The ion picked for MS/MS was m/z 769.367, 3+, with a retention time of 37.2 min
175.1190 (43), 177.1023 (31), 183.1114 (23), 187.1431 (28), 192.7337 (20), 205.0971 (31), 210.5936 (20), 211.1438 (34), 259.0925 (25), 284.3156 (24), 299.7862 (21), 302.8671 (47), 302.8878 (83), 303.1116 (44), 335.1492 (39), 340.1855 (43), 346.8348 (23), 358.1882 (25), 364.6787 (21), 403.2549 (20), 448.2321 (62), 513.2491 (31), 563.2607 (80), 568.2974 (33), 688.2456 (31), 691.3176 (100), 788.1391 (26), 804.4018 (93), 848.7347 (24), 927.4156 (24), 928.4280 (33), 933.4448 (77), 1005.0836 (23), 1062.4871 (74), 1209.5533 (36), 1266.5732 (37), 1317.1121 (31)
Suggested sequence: C(pam)QPLELDGLGFEELQDLC(cam)R - 0.75; or none of these - 0.25
Fragment matches: y1 175.1190 | y2 335.1492 | y3 448.2321 | y4 563.2607 | y5 691.3176 | y6 804.4018 | y7 933.4448 | y8 1062.4871 | y9 1209.5533 | y10 1266.5732 | b2 303.1116 | b4 513.2491 | b8 927.4156 | int GF-CO 177.1023 | int GF 205.0971 | int PL 211.1438 | int EE 259.0925 | int PLE 340.1855 | int PLELD 568.2974

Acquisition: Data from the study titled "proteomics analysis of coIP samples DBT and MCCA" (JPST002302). The specimen is from Mus musculus. Heart lysates in RIPA buffer immunoprecipitated with anti-DBT, anti-MCCA or IgG on protein G beads; tryptic peptides analysed label-free by nanoLC C18 on Q Exactive HF, positive ESI, data-dependent acquisition. Sample conditions: genotype: wild type; treatment: IgG control pull-down. enzyme=trypsin. The experiment used HCD for fragmentation.